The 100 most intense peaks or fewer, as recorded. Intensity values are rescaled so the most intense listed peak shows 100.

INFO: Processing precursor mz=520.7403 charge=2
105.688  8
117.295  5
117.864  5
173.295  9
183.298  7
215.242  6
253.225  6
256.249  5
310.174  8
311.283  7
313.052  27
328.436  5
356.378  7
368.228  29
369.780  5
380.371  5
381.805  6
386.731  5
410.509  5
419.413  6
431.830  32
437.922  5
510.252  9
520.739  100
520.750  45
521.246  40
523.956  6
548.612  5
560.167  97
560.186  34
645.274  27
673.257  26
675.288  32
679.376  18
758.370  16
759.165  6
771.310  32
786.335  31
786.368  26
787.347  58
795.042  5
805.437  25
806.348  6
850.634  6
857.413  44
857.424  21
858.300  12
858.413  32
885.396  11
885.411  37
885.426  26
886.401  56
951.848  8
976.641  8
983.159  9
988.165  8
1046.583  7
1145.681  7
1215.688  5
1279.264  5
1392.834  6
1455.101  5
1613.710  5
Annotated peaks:
  368.228 y3
  520.739 precursor(2+)
  521.246 precursor(2+) iso1
  560.167 b3
  673.257 b4
  786.335 b5
  857.413 a6
  858.413 a6 iso1
  885.411 b6
Peptide: RC[Carbamidomethyl]Y[Phospho]LLVH [90%]
Chemical formula: C43H70N13O13PS
Precursor error: -1.3 ppm
Share of listed intensity explained: 37%
Bonds covered: 4 of 6
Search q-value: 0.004
Source protein: RNA cytosine C(5)-methyltransferase NSUN2 (NSUN2, Q08J23)
Residues: 220-226
Measured neutral mass: 1039.466 Da

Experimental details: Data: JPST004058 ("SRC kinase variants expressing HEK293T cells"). Sampled organism(s): Homo sapiens. Lysate digested with EasyPep Mini kit; phosphopeptides enriched with High-Select TiO2 kit; LC-MS/MS. Experimental condition: strain: HEK293T; material: cell lysate; extract: TiO2 phosphopeptide enrichment. The peptides result from digestion with trypsin.